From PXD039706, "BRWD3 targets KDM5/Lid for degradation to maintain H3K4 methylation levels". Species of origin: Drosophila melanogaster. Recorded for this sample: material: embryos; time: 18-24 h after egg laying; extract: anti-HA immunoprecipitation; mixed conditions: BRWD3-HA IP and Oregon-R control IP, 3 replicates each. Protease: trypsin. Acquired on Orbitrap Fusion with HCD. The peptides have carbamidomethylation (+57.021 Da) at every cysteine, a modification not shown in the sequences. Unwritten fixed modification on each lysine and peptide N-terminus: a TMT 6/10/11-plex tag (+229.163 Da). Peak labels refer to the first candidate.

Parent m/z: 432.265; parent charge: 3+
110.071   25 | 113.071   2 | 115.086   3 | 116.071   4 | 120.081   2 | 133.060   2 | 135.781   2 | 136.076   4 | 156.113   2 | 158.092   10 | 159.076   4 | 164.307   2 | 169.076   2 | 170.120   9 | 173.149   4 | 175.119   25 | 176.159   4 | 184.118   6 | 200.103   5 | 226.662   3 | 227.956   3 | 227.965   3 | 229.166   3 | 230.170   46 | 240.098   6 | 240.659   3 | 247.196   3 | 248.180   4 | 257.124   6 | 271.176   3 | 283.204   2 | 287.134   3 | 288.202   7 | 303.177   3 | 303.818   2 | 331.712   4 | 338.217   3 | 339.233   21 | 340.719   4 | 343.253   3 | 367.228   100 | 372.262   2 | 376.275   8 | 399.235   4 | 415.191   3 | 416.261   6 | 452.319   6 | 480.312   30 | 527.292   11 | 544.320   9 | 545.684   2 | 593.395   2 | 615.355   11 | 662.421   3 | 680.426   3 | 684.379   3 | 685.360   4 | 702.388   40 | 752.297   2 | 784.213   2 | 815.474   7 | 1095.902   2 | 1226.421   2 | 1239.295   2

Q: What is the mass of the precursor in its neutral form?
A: The m/z less the proton mass (1.00728), all multiplied by 3, is 1293.773 Da.

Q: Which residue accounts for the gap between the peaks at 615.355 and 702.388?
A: Gap of 87.033 observed, consistent with residue mass 87.032 for serine (S).

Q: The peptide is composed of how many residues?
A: Peptide length = 9 residues.

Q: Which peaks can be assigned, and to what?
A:
y1 +R: 175.119
y2 +L: 288.202
y3 +Q: 416.261
y4 +Q: 544.320
y5 +A: 615.355
y6 +S: 702.388
y7 +L: 815.474
b1 +H: 367.228
b1^2: 184.118
b2 +I: 480.312
b2^2: 240.659
b3 +L: 593.395
b4 +S: 680.426
b4^2: 340.719
y1-NH3: 158.092
y2-NH3: 271.176
y3-NH3: 399.235
y4-NH3: 527.292
y6-H2O: 684.379
y6-NH3: 685.360
b4-H2O: 662.421
b4-H2O^2: 331.712
a1: 339.233
a2: 452.319
int. SA: 159.076
int. AQ: 200.103
int. QQ: 257.124
int. SAQ: 287.134
int. SAQQ: 415.191
immonium H: 110.071
whole tag: 230.170

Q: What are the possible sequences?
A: HILSAQQLR
Probability: 99%
Other possibilities: n/a

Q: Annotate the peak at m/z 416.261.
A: Ion y3 is the peak at m/z 416.261: the last 3 residues (QLR), charge 1+.